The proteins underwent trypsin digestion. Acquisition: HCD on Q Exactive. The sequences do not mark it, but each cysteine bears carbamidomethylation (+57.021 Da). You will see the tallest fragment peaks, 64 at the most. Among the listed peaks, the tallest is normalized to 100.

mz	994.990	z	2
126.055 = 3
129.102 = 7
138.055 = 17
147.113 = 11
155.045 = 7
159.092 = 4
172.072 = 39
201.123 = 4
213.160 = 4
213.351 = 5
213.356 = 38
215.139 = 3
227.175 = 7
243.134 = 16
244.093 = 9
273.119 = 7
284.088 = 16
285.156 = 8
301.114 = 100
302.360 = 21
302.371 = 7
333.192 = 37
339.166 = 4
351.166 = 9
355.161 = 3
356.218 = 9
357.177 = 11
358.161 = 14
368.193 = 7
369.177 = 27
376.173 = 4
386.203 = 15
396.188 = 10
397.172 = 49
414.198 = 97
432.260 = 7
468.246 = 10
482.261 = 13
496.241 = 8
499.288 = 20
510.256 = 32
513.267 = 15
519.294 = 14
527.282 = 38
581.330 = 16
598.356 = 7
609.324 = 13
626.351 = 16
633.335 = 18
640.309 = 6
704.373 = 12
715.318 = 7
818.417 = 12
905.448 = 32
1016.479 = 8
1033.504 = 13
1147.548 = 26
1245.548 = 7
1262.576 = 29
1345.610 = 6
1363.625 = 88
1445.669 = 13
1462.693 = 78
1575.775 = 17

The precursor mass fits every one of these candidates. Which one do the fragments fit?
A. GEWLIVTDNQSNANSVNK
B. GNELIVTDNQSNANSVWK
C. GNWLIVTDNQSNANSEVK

B - GNELIVTDNQSNANSVWK. b and y ions with a match: 1 for A, 19 for B and 2 for C.

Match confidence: secure, 98%
Annotation:
* 129.102 = y1-H2O
* 147.113 = y1
* 155.045 = b2-NH3
* 159.092 = immonium W
* 172.072 = b2
* 201.123 = internal-VT
* 213.160 = internal-IV
* 215.139 = internal-EL-CO
* 227.175 = internal-LI
* 243.134 = internal-EL
* 244.093 = internal-NE
* 273.119 = a3
* 284.088 = b3-NH3
* 301.114 = b3
* 333.192 = y2
* 339.166 = internal-NEL-H2O
* 356.218 = internal-ELI
* 357.177 = internal-NEL
* 386.203 = a4
* 396.188 = b4-H2O
* 397.172 = b4-NH3
* 414.198 = b4
* 432.260 = y3
* 499.288 = a5
* 510.256 = b5-NH3
* 519.294 = y4
* 527.282 = b5
* 598.356 = a6
* 609.324 = b6-NH3
* 626.351 = b6
* 633.335 = y5
* 704.373 = y6
* 818.417 = y7
* 905.448 = y8
* 1016.479 = y9-NH3
* 1033.504 = y9
* 1147.548 = y10
* 1245.548 = y11-NH3
* 1262.576 = y11
* 1345.610 = y12-H2O
* 1363.625 = y12
* 1445.669 = y13-NH3
* 1462.693 = y13
* 1575.775 = y14